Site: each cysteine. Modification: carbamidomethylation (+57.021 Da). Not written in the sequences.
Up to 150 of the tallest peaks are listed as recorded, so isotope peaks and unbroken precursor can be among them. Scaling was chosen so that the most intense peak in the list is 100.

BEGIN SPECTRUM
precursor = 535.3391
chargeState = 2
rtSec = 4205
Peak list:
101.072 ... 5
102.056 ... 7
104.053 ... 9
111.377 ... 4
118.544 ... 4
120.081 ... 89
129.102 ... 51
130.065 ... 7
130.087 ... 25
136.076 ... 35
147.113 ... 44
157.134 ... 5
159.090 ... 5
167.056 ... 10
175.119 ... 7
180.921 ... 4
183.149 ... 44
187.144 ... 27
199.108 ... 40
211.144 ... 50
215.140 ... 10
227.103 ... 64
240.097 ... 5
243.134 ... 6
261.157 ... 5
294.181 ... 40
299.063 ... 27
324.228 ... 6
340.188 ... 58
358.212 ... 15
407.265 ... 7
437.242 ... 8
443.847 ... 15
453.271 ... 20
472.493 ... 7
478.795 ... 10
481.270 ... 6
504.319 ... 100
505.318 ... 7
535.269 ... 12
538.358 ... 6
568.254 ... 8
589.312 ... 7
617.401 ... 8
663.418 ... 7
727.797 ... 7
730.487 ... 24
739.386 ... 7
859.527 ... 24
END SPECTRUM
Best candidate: LPELLPLFK
Confidence: confident
Mods: none; Calculated monoisotopic mass: 1068.6583 Da; Precursor mass error: +5.0 ppm; Intensity explained: 75%; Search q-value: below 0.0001; From protein: Bifunctional NAD(P)H-hydrate repair enzyme (nnrD, A0AA87NMM3); Residues: 360-368; Observed mass: 1068.664 Da; Order not fixed by the main ion series: none
Assigned peaks: immonium E = 102.056, immonium F = 120.081, y1-H2O = 129.102, y1-NH3 = 130.087, y1 = 147.113, a2 = 183.149, internal-PE-CO = 199.108, b2 = 211.144, internal-EL-CO = 215.140, internal-PE = 227.103, internal-EL = 243.134, y2 = 294.181, internal-LLP = 324.228, b3 = 340.188, internal-PLF = 358.212, y3 = 407.265, b4 = 453.271, y8²⁺ = 478.795, y4 = 504.319, y4+i = 505.318, y5 = 617.401, y6 = 730.487, y7 = 859.527

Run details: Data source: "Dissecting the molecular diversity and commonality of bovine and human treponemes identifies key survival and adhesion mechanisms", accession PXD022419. Experimental condition: material: cell pellet. Digest: trypsin. Instrument | Q Exactive.